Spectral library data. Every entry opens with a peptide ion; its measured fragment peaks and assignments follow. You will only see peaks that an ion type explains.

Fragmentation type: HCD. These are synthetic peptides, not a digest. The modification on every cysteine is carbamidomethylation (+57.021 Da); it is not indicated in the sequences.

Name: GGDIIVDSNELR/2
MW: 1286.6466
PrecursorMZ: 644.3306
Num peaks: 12
158.092 121 y1-NH3
175.119 390 y1
230.077 480 b3
288.203 281 y2
315.166 546 a4
343.160 354 b4
357.179 67 internal NEL
531.292 107 y4
618.320 758 y5
733.347 387 y6
832.420 999 y7
945.506 689 y8
Certainty: near certain, 99%

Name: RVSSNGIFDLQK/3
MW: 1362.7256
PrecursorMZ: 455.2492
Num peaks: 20
120.081 198 b2-NH3++
129.102 105 y1-H2O
147.113 85 y1
258.144 68 y2-NH3
272.645 48 b5++
275.171 61 y2
301.156 118 b6++
325.679 104 y5++
388.255 135 y3
430.241 76 b4
449.247 51 precursor-H2O+++
503.281 156 y4
544.281 73 b5
573.308 75 a6
583.293 95 b6-H2O
601.305 955 b6
650.350 999 y5
686.399 51 a7
697.362 70 b7-NH3
714.386 111 b7
Certainty: near certain, 99%

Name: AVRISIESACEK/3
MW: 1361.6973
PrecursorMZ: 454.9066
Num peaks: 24
143.118 115 a2
171.113 75 b2
201.123 83 internal IS
264.169 111 b5++
276.156 66 y2
297.631 154 y5++
311.706 55 b6-H2O++
320.711 76 b6++
353.147 107 y6-H2O++
362.152 50 y6++
385.232 169 b7++
436.186 173 y3
440.299 51 b4
448.904 323 precursor-H2O+++
507.223 207 y4
509.319 152 b5-H2O
527.330 547 b5
594.255 999 y5
596.807 208 y10++
612.420 52 a6
640.415 565 b6
705.288 229 y6-H2O
723.298 536 y6
769.456 124 b7
Certainty: near certain, 99%